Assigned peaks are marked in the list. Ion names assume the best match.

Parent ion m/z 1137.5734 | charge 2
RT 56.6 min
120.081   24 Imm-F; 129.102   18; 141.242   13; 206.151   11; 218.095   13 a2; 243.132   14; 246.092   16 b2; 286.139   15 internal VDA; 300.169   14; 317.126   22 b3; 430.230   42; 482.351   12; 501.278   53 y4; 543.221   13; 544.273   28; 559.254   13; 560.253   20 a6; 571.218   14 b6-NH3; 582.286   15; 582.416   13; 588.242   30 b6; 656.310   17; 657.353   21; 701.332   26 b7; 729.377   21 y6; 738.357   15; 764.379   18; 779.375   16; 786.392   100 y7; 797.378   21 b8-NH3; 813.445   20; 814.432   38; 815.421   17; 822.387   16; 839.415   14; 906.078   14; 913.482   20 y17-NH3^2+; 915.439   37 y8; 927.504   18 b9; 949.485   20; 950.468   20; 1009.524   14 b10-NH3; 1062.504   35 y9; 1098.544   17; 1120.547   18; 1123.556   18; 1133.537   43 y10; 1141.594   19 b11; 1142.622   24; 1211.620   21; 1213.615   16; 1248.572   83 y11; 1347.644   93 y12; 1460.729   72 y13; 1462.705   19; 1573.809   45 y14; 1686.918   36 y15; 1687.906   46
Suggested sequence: NMADGVLLLVDAFEGPMPQTR (secure)
Modifications: none
Elemental formula: C99H160N26O31S2
Error: +6.1 ppm
Bonds covered: 13 of 20
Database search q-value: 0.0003
Protein's organism: Cellulophaga lytica
Neutral mass: 2273.132 Da
Termini: one end was not made by the enzyme

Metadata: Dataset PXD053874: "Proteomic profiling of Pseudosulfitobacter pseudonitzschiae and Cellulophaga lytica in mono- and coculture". The study's record names Cellulophaga lytica and Pseudosulfitobacter pseudonitzschiae. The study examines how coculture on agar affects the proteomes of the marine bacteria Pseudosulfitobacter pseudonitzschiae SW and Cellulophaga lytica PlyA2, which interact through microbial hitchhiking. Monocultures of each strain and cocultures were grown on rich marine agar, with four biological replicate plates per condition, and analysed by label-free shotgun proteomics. The peptides come from proteins digested with trypsin. For these measurements the instrument was Orbitrap Exploris 480 and fragmentation was done by HCD.